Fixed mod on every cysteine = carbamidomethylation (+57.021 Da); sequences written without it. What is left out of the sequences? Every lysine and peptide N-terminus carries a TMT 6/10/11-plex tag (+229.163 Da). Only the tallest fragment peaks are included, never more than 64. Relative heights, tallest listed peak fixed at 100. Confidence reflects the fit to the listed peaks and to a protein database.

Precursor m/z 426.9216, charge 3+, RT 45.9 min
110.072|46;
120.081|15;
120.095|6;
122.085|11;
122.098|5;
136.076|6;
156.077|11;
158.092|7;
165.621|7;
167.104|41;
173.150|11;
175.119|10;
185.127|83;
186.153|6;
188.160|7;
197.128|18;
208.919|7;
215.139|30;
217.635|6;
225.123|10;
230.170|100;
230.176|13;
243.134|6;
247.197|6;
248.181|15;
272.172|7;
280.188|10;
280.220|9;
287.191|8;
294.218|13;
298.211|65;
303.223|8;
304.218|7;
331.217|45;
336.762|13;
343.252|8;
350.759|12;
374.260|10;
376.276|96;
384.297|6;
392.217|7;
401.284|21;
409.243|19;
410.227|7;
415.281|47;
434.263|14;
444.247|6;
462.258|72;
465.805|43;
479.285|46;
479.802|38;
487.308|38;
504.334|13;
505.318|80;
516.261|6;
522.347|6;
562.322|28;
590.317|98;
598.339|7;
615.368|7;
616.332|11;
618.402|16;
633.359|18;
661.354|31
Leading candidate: TMQALEK - 0.98
Mods: only the fixed ones | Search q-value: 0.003
Assignments:
mz,ion
230.170,intact tag
590.317,b3
376.276,y1
505.318,y2
462.258,b2
331.217,b1
487.308,y2-H2O
661.354,b4
562.322,a3
633.359,a4
618.402,y3
434.263,a2
303.223,a1
444.247,b2-H2O

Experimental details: organism=Homo sapiens. The peptides come from proteins digested with trypsin. Instrument: Q Exactive HF; fragmentation: HCD.